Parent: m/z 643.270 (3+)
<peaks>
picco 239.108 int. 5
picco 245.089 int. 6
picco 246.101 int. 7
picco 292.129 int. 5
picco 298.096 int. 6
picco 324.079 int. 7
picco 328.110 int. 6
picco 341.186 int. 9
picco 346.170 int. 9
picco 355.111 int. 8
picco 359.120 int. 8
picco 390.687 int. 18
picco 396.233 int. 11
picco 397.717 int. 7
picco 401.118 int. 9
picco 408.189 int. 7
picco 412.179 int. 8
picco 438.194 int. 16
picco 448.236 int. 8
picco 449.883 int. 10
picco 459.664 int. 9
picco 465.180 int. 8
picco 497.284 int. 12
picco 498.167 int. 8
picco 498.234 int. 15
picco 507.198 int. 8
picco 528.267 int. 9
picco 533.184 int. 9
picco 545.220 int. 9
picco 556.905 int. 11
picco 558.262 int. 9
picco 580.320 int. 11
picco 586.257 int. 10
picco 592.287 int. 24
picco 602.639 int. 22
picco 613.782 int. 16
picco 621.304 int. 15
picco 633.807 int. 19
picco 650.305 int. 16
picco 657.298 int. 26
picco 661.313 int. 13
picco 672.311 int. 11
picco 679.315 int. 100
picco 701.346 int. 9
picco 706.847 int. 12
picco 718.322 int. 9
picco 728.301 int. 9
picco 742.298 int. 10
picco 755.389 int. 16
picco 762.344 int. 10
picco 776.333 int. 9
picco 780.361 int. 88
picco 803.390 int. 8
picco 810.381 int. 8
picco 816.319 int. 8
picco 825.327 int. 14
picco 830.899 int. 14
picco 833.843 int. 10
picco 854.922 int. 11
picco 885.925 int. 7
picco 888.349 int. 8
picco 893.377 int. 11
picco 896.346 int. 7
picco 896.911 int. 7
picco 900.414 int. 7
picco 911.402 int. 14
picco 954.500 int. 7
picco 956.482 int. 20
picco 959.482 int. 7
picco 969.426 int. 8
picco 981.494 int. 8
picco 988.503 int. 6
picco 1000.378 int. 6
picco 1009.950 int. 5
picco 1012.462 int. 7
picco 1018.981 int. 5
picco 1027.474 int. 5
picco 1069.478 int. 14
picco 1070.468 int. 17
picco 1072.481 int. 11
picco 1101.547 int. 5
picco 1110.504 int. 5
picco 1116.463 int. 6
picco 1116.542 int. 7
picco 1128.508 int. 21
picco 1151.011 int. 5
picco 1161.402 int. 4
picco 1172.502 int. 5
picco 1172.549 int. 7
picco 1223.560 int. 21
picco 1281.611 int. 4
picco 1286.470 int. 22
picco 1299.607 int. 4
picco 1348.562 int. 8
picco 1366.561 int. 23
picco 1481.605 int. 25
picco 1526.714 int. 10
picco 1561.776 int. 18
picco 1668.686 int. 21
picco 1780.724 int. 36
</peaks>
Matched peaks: y4 (592.287), y5 (679.315), y6 (780.361), y6^2+ (390.687), y7 (911.402), y8 (1012.462), y9 (1069.478), y11 (1366.561), y13^2+ (833.843), y14 (1780.724), y5-18 (661.313), y6-18 (762.344), y11-18 (1348.562), y13-17^2+ (825.327), b2-17 (245.089), b4-17 (545.220), b8-17 (1000.378)
Candidates, best first: {"FNWNHC[Carbamidomethyl]GTMTSEC[Carbamidomethyl]KR": "99%"}
PTMs: carbamidomethylation on C6 and carbamidomethylation on C13
Formula: C79H118N26O25S3
Monoisotopic mass: 1926.7924 Da
Bond coverage: 9 of 14
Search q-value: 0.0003
Protein match: Folate receptor alpha (Folr1, P35846)
Residues: 82-96
Residues whose order the peaks leave open: W3-N4, H5-C6, E12-R15

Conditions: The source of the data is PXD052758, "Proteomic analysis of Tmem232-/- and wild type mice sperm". Organism of origin: Mus musculus. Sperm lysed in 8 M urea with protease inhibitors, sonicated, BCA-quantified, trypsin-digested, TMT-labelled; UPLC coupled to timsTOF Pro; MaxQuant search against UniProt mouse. Sample conditions: material: sperm from caudal epididymis; time: 8 weeks old; multiplexed genotypes: Tmem232 knockout and wild type. Digestion: trypsin. Acquisition was done on timsTOF Pro. Note that fragments of known charge are reported as if singly charged.